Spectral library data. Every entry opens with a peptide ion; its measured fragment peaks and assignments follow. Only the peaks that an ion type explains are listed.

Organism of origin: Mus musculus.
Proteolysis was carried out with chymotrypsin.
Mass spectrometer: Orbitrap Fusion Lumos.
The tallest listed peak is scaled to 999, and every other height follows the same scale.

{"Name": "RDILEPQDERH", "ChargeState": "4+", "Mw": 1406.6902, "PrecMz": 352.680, "msms": [[272.135,999,"b2"],[385.219,542,"b3"],[110.071,296,"H immonium"],[102.055,284,"E immonium"],[498.302,234,"b4"],[357.225,233,"a3"],[156.077,232,"y1"],[470.310,226,"a4"],[441.223,175,"y3"],[684.306,157,"y5"],[556.250,121,"y4"],[226.118,94,"int. PQ"],[255.110,85,"b2-17"],[286.151,81,"int. ER"],[312.177,69,"y2"],[112.087,64,"R-17 immonium"],[243.134,57,"int. LE"],[334.143,57,"y5-17^2"],[529.236,47,"int. QDER"],[101.071,45,"Q immonium"],[401.178,43,"int. DER"],[198.123,42,"int. PQ-28"],[391.183,41,"y6^2"],[212.106,41,"y3-18^2"],[424.194,36,"y3-17"]]}
Confidence: secure, 99%